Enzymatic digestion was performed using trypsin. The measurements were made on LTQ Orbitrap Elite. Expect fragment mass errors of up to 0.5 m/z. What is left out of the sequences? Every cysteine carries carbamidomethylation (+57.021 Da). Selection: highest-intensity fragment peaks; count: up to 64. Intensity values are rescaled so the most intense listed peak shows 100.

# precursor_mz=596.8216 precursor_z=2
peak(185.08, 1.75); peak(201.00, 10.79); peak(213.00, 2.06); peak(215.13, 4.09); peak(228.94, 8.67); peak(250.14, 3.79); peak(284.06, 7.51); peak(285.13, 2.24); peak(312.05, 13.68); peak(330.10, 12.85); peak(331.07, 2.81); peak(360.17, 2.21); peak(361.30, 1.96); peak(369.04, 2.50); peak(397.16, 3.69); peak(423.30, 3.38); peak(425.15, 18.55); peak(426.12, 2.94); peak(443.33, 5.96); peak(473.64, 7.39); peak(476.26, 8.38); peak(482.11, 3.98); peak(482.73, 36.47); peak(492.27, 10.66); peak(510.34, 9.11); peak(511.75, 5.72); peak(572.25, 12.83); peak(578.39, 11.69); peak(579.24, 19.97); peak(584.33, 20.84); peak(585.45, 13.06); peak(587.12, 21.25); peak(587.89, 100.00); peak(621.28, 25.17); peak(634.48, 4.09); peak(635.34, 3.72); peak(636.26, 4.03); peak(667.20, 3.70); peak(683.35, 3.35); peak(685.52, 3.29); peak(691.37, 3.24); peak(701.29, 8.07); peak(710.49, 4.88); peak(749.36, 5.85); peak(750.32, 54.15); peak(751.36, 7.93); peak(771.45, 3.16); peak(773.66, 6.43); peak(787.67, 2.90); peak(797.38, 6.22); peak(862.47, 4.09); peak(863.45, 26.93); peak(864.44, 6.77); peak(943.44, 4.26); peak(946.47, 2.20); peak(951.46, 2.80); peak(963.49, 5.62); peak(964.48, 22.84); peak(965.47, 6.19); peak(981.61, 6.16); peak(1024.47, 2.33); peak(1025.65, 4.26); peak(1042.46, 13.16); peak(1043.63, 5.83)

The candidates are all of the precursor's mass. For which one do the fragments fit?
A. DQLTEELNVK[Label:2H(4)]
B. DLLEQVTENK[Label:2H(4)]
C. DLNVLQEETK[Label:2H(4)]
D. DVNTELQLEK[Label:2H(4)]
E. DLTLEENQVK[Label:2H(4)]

It is E, DLTLEENQVK[Label:2H(4)]. Compare the matched b and y ions: 4 for A, 6 for B, 8 for C, 4 for D and 14 for E.

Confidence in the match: 0.99
What each peak is:
250.14 → y2
492.27 → y4
621.28 → y5
750.32 → y6
863.45 → y7
964.48 → y8
482.73 → y8^2
228.94 → b2
330.10 → b3
443.33 → b4
572.25 → b5
701.29 → b6
943.44 → b8
1042.46 → b9
360.17 → y3-18
946.47 → y8-18
312.05 → b3-18
425.15 → b4-18
683.35 → b6-18
797.38 → b7-18
1024.47 → b9-18
201.00 → a2
587.89 → precursor-18^2
426.12 → b4-18 iso1
751.36 → y6 iso1
864.44 → y7 iso1
965.47 → y8 iso1
1043.63 → b9 iso1